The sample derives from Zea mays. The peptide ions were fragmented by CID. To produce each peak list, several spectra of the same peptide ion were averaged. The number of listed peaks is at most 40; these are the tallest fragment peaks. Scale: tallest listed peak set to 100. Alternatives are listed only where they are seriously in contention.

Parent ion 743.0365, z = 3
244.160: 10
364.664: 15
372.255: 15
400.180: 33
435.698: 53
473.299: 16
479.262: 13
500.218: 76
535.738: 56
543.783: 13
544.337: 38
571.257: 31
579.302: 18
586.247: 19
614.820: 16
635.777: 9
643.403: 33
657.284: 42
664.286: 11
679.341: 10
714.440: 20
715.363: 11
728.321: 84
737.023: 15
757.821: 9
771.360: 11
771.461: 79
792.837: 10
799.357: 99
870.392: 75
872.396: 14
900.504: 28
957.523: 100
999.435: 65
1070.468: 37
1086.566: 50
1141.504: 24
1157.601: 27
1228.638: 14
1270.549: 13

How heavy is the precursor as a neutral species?
(m/z − 1.00728) × 3 = 2226.088 Da.

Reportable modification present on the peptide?
No, none to report.

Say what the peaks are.
y2 at 244.160, y3 at 372.255, y4 at 473.299, y5 at 544.337, y6 at 643.403, y7 at 714.440, y8 at 771.461, y9 at 900.504, y10 at 957.523, y10 2+ at 479.262, y11 at 1086.566, y11 2+ at 543.783, y12 at 1157.601, y12 2+ at 579.302, y13 at 1228.638, y13 2+ at 614.820, y14 2+ at 679.341, b5 at 586.247, b6 at 657.284, b7 at 728.321, b7 2+ at 364.664, b8 at 799.357, b8 2+ at 400.180, b9 at 870.392, b9 2+ at 435.698, b10 at 999.435, b10 2+ at 500.218, b11 at 1070.468, b11 2+ at 535.738, b12 at 1141.504, b12 2+ at 571.257, b13 at 1270.549, b13 2+ at 635.777, b14 2+ at 664.286, b17 2+ at 792.837, a8 at 771.360, precursor-H2O 3+ at 737.023

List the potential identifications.
RADNEAAAAEAAEGEGAVATKPK
Estimated confidence: 0.99
Competing matches: none